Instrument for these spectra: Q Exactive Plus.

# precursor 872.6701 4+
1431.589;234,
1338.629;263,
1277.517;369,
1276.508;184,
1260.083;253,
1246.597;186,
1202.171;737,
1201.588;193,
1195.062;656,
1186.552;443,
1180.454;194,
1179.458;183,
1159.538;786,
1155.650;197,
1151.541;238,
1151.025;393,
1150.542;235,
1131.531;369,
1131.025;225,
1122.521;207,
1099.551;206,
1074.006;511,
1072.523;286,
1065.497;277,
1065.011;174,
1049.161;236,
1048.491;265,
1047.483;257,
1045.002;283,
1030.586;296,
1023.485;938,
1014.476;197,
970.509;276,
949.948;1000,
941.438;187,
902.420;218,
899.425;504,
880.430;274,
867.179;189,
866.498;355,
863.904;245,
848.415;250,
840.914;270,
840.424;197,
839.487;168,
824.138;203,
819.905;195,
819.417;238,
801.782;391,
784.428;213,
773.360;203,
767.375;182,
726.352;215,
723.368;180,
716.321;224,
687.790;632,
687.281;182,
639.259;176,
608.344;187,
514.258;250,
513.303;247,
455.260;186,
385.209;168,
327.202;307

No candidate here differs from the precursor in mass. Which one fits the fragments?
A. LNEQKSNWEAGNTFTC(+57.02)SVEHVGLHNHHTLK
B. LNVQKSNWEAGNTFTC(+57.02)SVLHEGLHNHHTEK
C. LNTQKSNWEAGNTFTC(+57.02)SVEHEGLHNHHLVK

Which one? B, LNVQKSNWEAGNTFTC(+57.02)SVLHEGLHNHHTEK. Match counts for b and y ions: 1 for A, 19 for B and 0 for C.

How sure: 0.99
Marked peaks: b3 at 327.202 | b4 at 455.260 | y4 at 514.258 | y12 2+ at 726.352 | y20 3+ at 773.360 | b7 at 784.428 | y14 2+ at 819.417 | y14 2+ isotope at 819.905 | y15 2+ at 899.425 | y7 at 902.420 | y16-NH3 2+ at 941.438 | y16 2+ at 949.948 | b8 at 970.509 | y17-H2O 2+ at 1014.476 | y17 2+ at 1023.485 | y18-NH3 2+ at 1065.497 | y9 at 1072.523 | y18 2+ at 1074.006 | b9 at 1099.551 | y19-NH3 2+ at 1122.521 | y19 2+ at 1131.025 | y19 2+ isotope at 1131.531 | y20-H2O 2+ at 1150.542 | y20-NH3 2+ at 1151.025 | y20-NH3 2+ isotope at 1151.541 | y20 2+ at 1159.538 | y21-NH3 2+ at 1186.552 | y21 2+ at 1195.062 | y11 at 1338.629